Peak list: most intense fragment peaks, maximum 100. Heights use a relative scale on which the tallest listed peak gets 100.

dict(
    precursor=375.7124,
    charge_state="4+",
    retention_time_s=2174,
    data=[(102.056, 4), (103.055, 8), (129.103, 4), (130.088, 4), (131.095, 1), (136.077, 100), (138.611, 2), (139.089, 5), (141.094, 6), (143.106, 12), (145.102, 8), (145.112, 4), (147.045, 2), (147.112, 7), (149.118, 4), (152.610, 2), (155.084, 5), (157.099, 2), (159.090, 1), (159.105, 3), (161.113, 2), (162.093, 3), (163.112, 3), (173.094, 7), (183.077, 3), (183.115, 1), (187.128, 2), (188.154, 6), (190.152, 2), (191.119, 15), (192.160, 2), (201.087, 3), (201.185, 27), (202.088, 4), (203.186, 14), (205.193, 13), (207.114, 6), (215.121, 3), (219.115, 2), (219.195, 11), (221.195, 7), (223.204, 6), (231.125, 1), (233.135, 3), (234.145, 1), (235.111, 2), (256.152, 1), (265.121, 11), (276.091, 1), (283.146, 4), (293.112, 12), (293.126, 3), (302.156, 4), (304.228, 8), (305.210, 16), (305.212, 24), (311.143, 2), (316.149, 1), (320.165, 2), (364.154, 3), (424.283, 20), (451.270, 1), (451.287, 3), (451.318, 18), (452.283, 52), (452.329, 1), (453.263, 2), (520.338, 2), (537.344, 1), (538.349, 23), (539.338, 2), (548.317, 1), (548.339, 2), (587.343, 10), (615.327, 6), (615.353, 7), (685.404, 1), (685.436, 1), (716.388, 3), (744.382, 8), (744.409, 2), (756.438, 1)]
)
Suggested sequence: (itraq8)-FYEAFSK(itraq8)
Confidence: 95%
Mass error: -5.1 ppm | Cleavages seen: 5 of 6 | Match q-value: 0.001 | Protein match: Histidine kinase/HSP90-like ATPase domain-containing protein (HSP90AB1, A0ABI7XV76) | Precursor neutral mass: 1498.820 Da
Peaks accounted for: immonium Y (136.077); b1 (452.283); intact tag (305.212); y2 (538.349); a1 (424.283); y1 (451.318); internal AF-CO (191.119); internal YE (293.112); a2 (587.343); b3 (744.382); b2 (615.353); internal EA-CO (173.094); immonium E (102.056); internal EA (201.087); internal EA-H2O (183.077); a3 (716.388); internal AF (219.115); y2-H2O (520.338)

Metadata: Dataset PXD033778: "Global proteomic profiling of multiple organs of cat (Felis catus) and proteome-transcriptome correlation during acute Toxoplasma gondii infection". Organism of origin: Felis catus. Sample details: time: 7 days post-infection. The peptides come from proteins digested with trypsin. MS used: TripleTOF 5600.